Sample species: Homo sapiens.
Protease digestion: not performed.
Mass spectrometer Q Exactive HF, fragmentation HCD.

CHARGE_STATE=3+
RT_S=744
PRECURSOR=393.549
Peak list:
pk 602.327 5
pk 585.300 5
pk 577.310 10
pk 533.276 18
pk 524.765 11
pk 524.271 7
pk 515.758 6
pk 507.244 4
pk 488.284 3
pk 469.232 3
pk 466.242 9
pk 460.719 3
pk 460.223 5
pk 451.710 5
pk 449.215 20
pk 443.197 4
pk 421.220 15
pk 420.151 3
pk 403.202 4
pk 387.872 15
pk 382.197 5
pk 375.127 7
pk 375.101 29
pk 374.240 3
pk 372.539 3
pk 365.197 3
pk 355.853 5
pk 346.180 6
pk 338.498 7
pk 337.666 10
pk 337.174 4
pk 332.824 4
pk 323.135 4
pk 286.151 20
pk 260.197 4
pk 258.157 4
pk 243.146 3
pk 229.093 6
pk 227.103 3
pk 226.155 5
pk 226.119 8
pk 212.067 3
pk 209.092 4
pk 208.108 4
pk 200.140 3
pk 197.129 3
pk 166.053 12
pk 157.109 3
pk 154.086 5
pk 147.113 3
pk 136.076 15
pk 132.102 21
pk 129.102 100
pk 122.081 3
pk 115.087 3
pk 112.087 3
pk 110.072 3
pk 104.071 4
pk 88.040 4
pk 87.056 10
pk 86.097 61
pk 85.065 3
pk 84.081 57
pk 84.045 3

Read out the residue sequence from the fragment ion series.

Precursor m/z 393.549 at 3+ works out to 1177.625 Da neutral mass.

The y series is read from the C-terminus and starts from water plus a proton (19.018):
y1 132.102: +113.084 = L/I
y2 260.197: +128.095 = K
y3 374.240: +114.043 = N
y4 488.284: +114.044 = N
y5 602.327: +114.043 = N
Going from the last y ion to the whole peptide (MH+): 576.31 = an unresolved gap

b series (read from the N-terminus; start 1.007, a proton):
b2 286.151: +285.144 = possibly E + R, or V + W
b3 449.215: +163.064 = Y
b4 577.310: +128.095 = K

These steps get as far as [gap 285.144]YKNNNKL, leaving the gaps open. L is written for L/I.

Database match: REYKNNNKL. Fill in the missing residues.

285.144 = RE (calculated 285.144)
The peptide's calculated mass is 1177.620 Da.

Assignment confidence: 99%
Peak labels: 132.102 = y1, 260.197 = y2, 374.240 = y3, 488.284 = y4, 602.327 = y5, 286.151 = b2, 449.215 = b3, 577.310 = b4, 346.180 = b5++, 403.202 = b6++, 460.223 = b7++, 524.271 = b8++, 585.300 = y5-NH3, 337.174 = b5-H2O++, 337.666 = b5-NH3++, 451.710 = b7-NH3++, 515.758 = b8-NH3++, 258.157 = a2, 421.220 = a3, 387.872 = precursor-NH3+++, 84.045 = imm(E-H2O), 84.081 = imm(K-NH3), 86.097 = imm(L/I), 87.056 = imm(N), 112.087 = imm(R-NH3), 136.076 = imm(Y)